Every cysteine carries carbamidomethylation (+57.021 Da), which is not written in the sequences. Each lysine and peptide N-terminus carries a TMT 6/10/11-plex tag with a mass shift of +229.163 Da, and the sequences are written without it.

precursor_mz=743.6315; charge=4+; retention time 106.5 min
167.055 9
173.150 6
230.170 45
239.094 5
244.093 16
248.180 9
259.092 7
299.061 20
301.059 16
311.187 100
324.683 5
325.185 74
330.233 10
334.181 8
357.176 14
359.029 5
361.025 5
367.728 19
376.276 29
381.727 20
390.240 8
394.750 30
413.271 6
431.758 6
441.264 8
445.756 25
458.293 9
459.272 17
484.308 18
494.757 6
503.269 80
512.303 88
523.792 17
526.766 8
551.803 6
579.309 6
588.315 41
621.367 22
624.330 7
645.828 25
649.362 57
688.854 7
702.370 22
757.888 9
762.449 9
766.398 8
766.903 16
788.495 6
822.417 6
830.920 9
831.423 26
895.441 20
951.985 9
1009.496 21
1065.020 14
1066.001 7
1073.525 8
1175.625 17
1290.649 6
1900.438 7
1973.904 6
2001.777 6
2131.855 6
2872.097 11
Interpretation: M(+15.99)QAHIQDLEEQLDEEEGARQK
How sure: fairly high
Molecular formula: C118[13C]8H205N33[15N]2O45S; Theoretical neutral mass: 2970.4759 Da; Intensity explained: 46%; Bond coverage: 13 of 20; Taxon: Homo sapiens; Observed mass: 2970.497 Da
What each peak is: tag ion = 230.170, internal-IQD = 357.176, y1 = 376.276, y5++ = 394.750, b2-CH4SO = 441.264, y6++ = 459.272, b3-CH4SO = 512.303, y7++ = 523.792, y8-H2O++ = 579.309, y8++ = 588.315, y9++ = 645.828, b4-CH4SO = 649.362, y10++ = 702.370, y11-NH3++ = 757.888, b5-CH4SO = 762.449, y11++ = 766.398, y5 = 788.495, y12++ = 830.920, y13++ = 895.441, y14++ = 951.985, y15++ = 1009.496, y16-NH3++ = 1065.020, y16++ = 1073.525, y8 = 1175.625, y9 = 1290.649

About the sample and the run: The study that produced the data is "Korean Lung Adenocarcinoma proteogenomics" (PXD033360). Material from Homo sapiens was analysed. Sample conditions: material: lung tissue; clinical group: never-smoker lung adenocarcinoma without EGFR or ALK alteration; extract: tryptic peptides, high-pH reversed-phase fraction, global proteome; fraction: 6. The proteins underwent trypsin digestion. MS2 spectra: HCD, acquired on Q Exactive.